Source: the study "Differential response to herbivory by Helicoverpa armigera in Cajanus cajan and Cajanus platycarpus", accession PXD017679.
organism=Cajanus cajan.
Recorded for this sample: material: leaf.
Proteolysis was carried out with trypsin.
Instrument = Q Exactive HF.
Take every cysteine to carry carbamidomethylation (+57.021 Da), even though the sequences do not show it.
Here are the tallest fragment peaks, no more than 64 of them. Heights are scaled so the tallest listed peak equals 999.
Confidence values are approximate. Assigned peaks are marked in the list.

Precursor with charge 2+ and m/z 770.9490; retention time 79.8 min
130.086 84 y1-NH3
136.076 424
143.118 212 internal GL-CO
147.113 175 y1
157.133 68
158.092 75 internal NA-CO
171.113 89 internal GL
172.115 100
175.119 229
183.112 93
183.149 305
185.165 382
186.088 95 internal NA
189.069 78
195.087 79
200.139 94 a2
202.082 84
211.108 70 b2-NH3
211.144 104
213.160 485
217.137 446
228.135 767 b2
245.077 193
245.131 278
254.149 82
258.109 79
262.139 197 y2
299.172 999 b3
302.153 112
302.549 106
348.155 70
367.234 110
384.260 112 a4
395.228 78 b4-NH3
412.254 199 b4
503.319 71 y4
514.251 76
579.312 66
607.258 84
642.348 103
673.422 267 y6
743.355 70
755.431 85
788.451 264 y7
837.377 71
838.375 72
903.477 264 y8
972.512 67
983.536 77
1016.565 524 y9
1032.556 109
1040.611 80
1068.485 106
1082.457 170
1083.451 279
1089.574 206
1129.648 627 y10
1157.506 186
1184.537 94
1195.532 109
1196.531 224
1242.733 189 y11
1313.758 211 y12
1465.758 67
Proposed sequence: INAILIDDGLKLDK
Confidence in the match: 0.99
Precursor mass error: -2.4 ppm
Share of listed intensity explained: 47%
Protein: Protein fluG (KK1_006395, A0A151U375)
Location: 41-54
Neutral mass: 1539.883 Da